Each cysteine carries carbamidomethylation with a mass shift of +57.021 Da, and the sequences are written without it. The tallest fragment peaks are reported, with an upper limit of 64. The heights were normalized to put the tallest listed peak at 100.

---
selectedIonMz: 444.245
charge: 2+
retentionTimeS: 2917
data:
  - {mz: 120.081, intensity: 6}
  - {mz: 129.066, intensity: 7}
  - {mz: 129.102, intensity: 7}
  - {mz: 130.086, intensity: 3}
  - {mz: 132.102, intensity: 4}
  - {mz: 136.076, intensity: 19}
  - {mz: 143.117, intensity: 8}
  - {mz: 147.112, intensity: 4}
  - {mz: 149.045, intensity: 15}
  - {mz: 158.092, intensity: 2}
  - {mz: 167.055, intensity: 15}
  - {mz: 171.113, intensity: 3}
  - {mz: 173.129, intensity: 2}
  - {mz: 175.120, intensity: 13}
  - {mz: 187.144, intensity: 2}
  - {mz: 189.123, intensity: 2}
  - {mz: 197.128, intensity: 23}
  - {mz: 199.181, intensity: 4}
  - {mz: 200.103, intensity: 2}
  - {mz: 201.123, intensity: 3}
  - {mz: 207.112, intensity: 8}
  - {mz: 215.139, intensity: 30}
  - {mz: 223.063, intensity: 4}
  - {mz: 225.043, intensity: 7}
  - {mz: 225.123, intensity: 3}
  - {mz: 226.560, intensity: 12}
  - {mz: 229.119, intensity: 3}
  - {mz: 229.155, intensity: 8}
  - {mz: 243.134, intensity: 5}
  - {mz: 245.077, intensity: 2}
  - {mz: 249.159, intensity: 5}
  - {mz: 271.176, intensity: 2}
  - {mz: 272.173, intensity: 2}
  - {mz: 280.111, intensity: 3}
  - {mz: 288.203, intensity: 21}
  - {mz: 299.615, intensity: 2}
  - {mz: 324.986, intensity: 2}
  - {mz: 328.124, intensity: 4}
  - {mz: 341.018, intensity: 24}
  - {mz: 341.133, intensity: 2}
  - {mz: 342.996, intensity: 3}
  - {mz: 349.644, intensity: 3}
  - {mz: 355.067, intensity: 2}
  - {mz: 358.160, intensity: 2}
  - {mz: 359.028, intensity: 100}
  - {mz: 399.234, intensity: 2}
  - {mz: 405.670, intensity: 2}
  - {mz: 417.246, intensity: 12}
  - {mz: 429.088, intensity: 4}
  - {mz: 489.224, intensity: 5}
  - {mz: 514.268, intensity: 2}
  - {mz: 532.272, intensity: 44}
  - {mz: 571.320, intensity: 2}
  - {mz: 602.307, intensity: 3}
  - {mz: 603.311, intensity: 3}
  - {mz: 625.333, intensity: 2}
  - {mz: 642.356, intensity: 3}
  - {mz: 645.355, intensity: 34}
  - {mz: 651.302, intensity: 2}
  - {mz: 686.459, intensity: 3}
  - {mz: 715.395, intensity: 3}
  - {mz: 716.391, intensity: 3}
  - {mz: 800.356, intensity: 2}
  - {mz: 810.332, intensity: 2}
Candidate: EILDEIR
Match confidence: about even, 50%
Could also be: EIIDEIR, about even, 50%
Fragment ions under the best match:
y1-NH3 158.092
y1 175.120
a2 215.139
b2-H2O 225.123
b2 243.134
y2-NH3 271.176
y2 288.203
internal LDE 358.160
y3-H2O 399.234
y3 417.246
y4 532.272
y5 645.355

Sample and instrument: The material is from Fervidobacterium changbaicum. Sample details: strain: CBS-1; genome: CP026721. Digested with trypsin. Instrument used: Orbitrap Exploris 480.